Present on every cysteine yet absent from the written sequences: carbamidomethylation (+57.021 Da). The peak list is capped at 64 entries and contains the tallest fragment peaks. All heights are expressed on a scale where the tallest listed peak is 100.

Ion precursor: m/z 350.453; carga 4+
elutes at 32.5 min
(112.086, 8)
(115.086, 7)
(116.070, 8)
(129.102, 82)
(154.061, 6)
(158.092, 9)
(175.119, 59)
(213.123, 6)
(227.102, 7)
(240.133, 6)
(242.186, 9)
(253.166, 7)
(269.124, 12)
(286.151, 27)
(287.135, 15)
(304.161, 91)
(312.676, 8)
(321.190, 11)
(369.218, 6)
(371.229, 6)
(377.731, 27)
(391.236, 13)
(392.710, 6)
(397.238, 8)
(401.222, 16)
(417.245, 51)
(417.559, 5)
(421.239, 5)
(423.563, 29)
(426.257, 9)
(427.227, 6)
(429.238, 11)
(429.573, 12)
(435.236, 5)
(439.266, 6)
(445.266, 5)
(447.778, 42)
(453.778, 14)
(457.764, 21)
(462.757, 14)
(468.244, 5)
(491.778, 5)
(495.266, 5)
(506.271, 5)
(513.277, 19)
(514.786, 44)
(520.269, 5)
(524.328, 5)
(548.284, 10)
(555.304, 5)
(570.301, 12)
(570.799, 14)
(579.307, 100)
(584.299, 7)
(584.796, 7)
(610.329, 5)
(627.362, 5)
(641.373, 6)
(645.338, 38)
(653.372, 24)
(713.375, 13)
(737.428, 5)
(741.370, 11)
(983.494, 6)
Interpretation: LKENLRPMIER, near certain, 99%
Formula: C60H107N19O17S
Monoisotopic mass: 1397.7813 Da
Organism: Homo sapiens
Precursor neutral mass: 1397.783 Da
What each peak is:
- imm R-NH3, 112.086
- y1-NH3, 158.092
- y1, 175.119
- b2, 242.186
- y2-H2O, 286.151
- y2-NH3, 287.135
- y2, 304.161
- b6-NH3^2+, 369.218
- b3, 371.229
- b6^2+, 377.731
- y6-NH3^2+, 392.710
- y6^2+, 401.222
- y3, 417.245
- b7^2+, 426.257
- y10^3+, 429.238
- y10^3+ isotope, 429.573
- y7^2+, 457.764
- b4-NH3, 468.244
- b8^2+, 491.778
- y8-NH3^2+, 506.271
- int. ENLR, 513.277
- y8^2+, 514.786
- y4, 548.284
- y9-H2O^2+, 570.301
- y9-NH3^2+, 570.799
- y9^2+, 579.307
- y5, 645.338
- b6-NH3, 737.428

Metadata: Sampled organism(s): Homo sapiens. Protein digestion was performed with trypsin. Peptides were fragmented with HCD.